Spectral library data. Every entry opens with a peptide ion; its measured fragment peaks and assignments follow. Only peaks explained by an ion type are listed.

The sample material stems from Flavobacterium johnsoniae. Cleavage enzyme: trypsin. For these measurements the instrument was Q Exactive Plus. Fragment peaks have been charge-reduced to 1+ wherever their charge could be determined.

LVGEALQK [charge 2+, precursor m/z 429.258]
72.081; 352 Imm-V
84.081; 31 Imm-K-NH3
86.097; 1000 Imm-L/I
101.071; 25 Imm-Q
129.102; 51 y1-H2O
130.086; 26 y1-NH3
147.113; 65 y1
185.165; 966 a2
187.071; 28 internal GE
213.160; 182 b2
242.149; 35 internal LQ
257.160; 58 y2-H2O
258.108; 171 internal GEA
258.145; 112 y2-NH3
270.180; 11 b3
275.171; 159 y2
313.187; 14 internal ALQ
357.176; 11 internal VGEA
371.191; 83 internal GEAL
388.257; 55 y3
459.292; 119 y4
588.334; 22 y5
628.330; 27 y6-NH3
645.355; 957 y6
744.424; 201 y7
Match probability: 0.99